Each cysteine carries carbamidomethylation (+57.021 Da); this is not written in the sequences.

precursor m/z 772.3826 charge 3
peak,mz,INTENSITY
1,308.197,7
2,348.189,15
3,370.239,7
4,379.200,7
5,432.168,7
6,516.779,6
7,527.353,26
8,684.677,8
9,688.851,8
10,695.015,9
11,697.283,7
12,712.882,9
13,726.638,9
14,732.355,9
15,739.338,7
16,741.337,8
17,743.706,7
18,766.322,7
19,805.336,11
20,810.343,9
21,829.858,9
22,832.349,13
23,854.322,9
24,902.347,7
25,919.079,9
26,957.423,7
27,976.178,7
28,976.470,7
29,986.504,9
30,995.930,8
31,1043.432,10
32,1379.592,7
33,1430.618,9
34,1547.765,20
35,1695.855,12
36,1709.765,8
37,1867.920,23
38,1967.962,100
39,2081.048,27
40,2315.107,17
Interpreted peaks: b3 at 348.189 | y5 at 527.353 | b13 at 1430.618 | y18 at 1967.962 | y19 at 2081.048
Leading candidate: AYITDGGTNHVWDQETPAVLK, probability 60%
Neutral mass: 2314.126 Da

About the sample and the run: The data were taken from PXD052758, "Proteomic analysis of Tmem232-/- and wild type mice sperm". This one is from Mus musculus. Sample details: material: sperm from caudal epididymis; time: 8 weeks old; multiplexed genotypes: Tmem232 knockout and wild type. Peptides were produced with trypsin as the protease. Note that the instrument was timsTOF Pro. Fragments with a clear isotope pattern were recalculated as singly charged ions.